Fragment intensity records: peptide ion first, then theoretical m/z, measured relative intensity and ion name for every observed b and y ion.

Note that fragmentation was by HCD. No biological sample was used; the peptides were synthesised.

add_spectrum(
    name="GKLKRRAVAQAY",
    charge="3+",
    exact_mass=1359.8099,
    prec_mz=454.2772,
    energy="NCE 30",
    peak_mz=[186.124, 299.208, 467.764, 531.812, 588.354, 778.421],
    y=[13, 3, 6, 33, 100, 2],
    assignment=["b2", "b3", "y8(2+)", "y9(2+)", "y10(2+)", "y7"]
)

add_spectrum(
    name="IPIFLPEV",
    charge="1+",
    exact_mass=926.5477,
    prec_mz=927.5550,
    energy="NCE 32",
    peak_mz=[211.144, 247.129, 324.228, 344.182, 457.266, 471.297, 584.381, 814.471],
    y=[38, 2, 18, 42, 10, 100, 22, 2],
    assignment=["b2", "y2", "b3", "y3", "y4", "b4", "b5", "y7"]
)

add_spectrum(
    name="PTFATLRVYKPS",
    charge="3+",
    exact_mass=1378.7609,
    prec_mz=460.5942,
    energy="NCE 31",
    peak_mz=[106.050, 199.108, 203.103, 331.198, 346.176, 394.227, 443.761, 482.285, 517.803, 589.340, 591.338, 641.861, 749.430, 862.515, 963.562, 1034.599],
    y=[4, 16, 100, 5, 1, 2, 1, 4, 11, 9, 28, 30, 2, 2, 4, 6],
    assignment=["y1", "b2", "y2", "y3", "b3", "b7(2+)", "b8(2+)", "y8(2+)", "y9(2+)", "b10(2+)", "y10(2+)", "y11(2+)", "y6", "y7", "y8", "y9"]
)